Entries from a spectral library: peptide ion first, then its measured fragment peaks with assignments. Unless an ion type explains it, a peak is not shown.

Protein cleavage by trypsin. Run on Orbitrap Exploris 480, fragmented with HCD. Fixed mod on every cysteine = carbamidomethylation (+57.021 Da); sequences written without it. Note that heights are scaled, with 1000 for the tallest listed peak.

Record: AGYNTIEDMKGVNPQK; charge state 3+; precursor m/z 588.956
(101.071 | 81) a2
(129.066 | 115) b2
(129.102 | 223) y1-H2O
(136.076 | 1000) imm(Y)
(147.113 | 96) y1
(372.225 | 151) y3
(573.284 | 133) y10++
(629.827 | 135) y11++
(642.358 | 176) y6
(680.349 | 213) y12++
(728.367 | 83) y13-H2O++
(728.861 | 173) y13-NH3++
(737.371 | 270) y13++
(847.414 | 110) y15++
(1016.515 | 86) y9
(1145.559 | 141) y10
Confidence: almost certain, 99%

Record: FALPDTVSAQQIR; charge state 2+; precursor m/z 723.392
(120.081 | 128) imm(F)
(175.119 | 132) y1
(191.118 | 155) a2
(213.087 | 118) PD internal
(219.113 | 596) b2
(296.124 | 40) PDT-H2O internal
(314.134 | 106) PDT internal
(332.197 | 66) b3
(413.204 | 43) PDTV internal
(544.319 | 58) y4
(548.790 | 121) y10-H2O++
(557.796 | 545) y10++
(614.337 | 176) y11++
(615.357 | 110) y5
(702.388 | 450) y6
(801.459 | 152) y7
(902.505 | 232) y8
(1017.532 | 179) y9
(1114.584 | 1000) y10
(1227.679 | 42) y11
Confidence: almost certain, 99%